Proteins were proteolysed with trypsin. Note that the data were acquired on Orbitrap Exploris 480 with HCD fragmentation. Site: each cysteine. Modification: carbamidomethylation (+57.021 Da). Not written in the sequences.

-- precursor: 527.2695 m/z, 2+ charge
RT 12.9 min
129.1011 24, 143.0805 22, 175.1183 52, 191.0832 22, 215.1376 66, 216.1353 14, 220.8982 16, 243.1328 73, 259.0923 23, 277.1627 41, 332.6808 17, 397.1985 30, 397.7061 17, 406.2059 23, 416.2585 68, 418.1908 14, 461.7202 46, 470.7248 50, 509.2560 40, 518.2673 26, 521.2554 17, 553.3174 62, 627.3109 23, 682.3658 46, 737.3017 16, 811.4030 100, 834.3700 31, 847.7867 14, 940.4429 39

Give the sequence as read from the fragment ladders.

The neutral mass is 1052.524 Da for the 2+ precursor at m/z 527.2695.

For the y series, read from the C-terminus and start from water plus a proton (19.018):
y1 175.1183: +156.1005 = R
y 416.2585: +241.1402 = tentatively L/I + Q, order unknown
y 553.3174: +137.0589 = H
y 682.3658: +129.0484 = E
y 811.4030: +129.0372 = E
y 940.4429: +129.0399 = E
From the end of the y ladder to the whole peptide (MH+): 113.09 = L/I

Combined: LEEEH[gap 241.1402]R. These steps give only the mass of each gap. L = Leu or Ile.

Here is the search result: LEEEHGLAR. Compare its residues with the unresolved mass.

241.1402: GLA, 241.143 by calculation
Its calculated mass is 1052.525 Da, and the precursor gives 1052.524.

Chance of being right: 0.99
Marked peaks: 175.1183 (y1); 416.2585 (y4); 553.3174 (y5); 277.1627 (y5^2+); 682.3658 (y6); 811.4030 (y7); 406.2059 (y7^2+); 940.4429 (y8); 470.7248 (y8^2+); 243.1328 (b2); 332.6808 (y6-18^2+); 397.1985 (y7-18^2+); 461.7202 (y8-18^2+); 215.1376 (a2); 518.2673 (precursor-18^2+); 259.0923 (int(EE))